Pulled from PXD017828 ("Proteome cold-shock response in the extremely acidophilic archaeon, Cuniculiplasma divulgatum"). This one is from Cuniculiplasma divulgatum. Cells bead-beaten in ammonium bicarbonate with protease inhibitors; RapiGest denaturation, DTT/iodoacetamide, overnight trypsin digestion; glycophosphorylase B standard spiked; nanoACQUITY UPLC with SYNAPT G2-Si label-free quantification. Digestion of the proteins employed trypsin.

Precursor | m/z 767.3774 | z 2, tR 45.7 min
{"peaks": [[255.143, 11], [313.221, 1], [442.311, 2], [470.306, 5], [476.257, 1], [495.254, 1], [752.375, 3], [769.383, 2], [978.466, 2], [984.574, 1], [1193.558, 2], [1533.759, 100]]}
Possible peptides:
- LGGLSQEQTNEMVK	60%
- anything else	40%
Fragment ions: y8 at 978.47; y10 at 1193.56; precursor at 1533.76